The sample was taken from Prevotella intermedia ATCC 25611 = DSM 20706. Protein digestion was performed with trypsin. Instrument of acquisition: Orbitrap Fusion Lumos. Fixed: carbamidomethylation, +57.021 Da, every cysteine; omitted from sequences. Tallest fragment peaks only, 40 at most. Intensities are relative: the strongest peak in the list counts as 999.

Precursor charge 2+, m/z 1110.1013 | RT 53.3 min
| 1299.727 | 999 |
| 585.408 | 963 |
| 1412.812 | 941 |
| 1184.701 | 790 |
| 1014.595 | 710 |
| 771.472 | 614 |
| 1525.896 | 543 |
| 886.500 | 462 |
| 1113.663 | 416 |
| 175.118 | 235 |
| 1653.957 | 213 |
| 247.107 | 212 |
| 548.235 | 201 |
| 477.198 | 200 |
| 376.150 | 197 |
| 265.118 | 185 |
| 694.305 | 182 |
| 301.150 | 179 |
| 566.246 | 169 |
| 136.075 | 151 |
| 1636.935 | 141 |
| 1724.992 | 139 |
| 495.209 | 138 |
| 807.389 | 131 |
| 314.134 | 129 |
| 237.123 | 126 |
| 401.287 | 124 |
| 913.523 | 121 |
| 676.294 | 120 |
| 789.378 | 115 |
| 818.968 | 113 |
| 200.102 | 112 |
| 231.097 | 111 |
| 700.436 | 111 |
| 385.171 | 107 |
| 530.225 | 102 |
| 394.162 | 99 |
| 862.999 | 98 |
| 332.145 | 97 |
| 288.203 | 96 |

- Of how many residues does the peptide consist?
  Number of residues: 20.

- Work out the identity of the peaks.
  136.075 = imm(Y); 175.118 = y1; 200.102 = int. AQ; 231.097 = int. TE; 237.123 = a2; 247.107 = b2-H2O; 265.118 = b2; 288.203 = y2; 301.150 = int. TAQ; 314.134 = int. TET-H2O; 332.145 = int. TET; 376.150 = b3-H2O; 394.162 = b3; 401.287 = y3; 477.198 = b4-H2O; 495.209 = b4; 548.235 = b5-H2O; 566.246 = b5; 585.408 = y5; 676.294 = b6-H2O; 694.305 = b6; 700.436 = y6; 771.472 = y7; 789.378 = b7-H2O; 807.389 = b7; 818.968 = y15-NH3 2+; 862.999 = y16 2+; 886.500 = y8; 913.523 = y17 2+; 1014.595 = y9; 1113.663 = y10; 1184.701 = y11; 1299.727 = y12; 1412.812 = y13; 1525.896 = y14; 1636.935 = y15-NH3; 1653.957 = y15; 1724.992 = y16

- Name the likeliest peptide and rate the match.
  YTETAQLLDAVKDADALIIR, 0.99

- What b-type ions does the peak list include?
  b2, b3, b4, b5, b6 and b7.

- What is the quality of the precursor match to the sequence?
  The mass error is +1.6 ppm, as the calculated m/z is 1110.0995.